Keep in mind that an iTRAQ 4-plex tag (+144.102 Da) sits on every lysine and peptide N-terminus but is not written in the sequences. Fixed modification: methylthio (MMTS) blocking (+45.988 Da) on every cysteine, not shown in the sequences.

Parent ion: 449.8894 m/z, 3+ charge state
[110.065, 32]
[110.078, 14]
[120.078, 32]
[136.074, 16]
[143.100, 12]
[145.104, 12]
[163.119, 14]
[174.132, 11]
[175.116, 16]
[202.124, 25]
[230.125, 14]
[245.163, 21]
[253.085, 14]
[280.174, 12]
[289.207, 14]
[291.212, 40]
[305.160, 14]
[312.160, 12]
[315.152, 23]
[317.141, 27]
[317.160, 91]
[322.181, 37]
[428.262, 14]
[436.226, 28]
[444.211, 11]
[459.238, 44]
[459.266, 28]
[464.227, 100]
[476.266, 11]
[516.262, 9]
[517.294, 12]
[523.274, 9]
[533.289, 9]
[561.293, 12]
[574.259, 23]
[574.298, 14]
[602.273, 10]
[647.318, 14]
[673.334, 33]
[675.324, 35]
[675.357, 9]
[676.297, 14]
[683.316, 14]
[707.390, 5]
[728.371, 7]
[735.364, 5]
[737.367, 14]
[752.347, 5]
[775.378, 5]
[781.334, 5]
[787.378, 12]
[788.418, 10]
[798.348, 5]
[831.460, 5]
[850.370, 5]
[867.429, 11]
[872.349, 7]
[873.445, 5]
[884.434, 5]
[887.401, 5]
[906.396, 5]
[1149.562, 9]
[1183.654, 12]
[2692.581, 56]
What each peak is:
120.078  imm F
174.132  a1
175.116  y1
230.125  y3++
305.160  y2-NH3
317.160  b2
322.181  y2
436.226  a3
444.211  parent-NH3+++
459.238  y3
464.227  b3
516.262  y8++
574.259  y4
647.318  a5
673.334  y5
675.324  b5
787.378  y6
884.434  y7
Assignment: GDFPNVDHFR 99%
Elemental formula: C58[13C]3H86N17[15N]O17
Monoisotopic mass: 1346.6489 Da
Precursor mass error: -1.9 ppm
Cleavages seen: 8 of 9
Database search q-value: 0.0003
Order taken from the database: G1-D2

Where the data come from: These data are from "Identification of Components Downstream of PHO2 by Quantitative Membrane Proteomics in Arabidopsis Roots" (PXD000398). Sample source (organism): Arabidopsis thaliana. Experimental condition: material: root; fraction: SCX fraction 48. The digesting enzyme was trypsin. The instrument used was TripleTOF 5600.